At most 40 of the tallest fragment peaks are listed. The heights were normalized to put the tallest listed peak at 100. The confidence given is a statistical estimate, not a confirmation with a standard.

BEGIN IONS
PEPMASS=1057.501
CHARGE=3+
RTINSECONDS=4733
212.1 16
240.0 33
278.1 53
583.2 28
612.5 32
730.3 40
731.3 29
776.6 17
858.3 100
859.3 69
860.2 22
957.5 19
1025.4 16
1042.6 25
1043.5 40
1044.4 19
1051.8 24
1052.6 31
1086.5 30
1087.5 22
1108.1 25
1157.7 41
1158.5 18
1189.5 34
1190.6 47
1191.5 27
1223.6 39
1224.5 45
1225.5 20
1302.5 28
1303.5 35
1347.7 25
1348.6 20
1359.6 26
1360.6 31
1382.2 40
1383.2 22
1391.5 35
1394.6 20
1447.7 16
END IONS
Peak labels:
- y2 +MK, 278.1
- y8, 957.5
- y9 +E, 1086.5
- y10 +H, 1223.6
- y10^2, 612.5
- y14^2, 776.6
- b5, 583.2
- b6 +F, 730.3
- b7 +Q, 858.3
- b10 +PSF, 1189.5
- b11 +I, 1302.5
- b12 +G, 1359.6
- b2-H2O, 240.0
- b9-NH3, 1025.4
- precursor-H2O^3, 1051.8
- b7 isotope, 859.3
- y9 isotope, 1087.5
Possible peptides:
1. C[+57.0215]PET[-18.0106]LFQPSFIGMESAGIHETTYNSIMK: 0.45
2. C[+57.0215]PE[-18.0106]TLFQPSFIGMESAGIHETTYNSIMK: 0.25
3. C[+57.0215]PETLFQPS[-18.0106]FIGMESAGIHETTYNSIMK: 0.10
The peaks do not settle the modification site.
Neutral mass: 3169.481 Da

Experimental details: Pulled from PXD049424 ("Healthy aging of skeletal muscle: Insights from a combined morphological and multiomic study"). The sample was sourced from Homo sapiens. For digestion, trypsin was used. Instrument = Orbitrap Fusion Lumos; fragmentation = HCD. Low-resolution MS/MS; allow 0.5 m/z on fragment masses.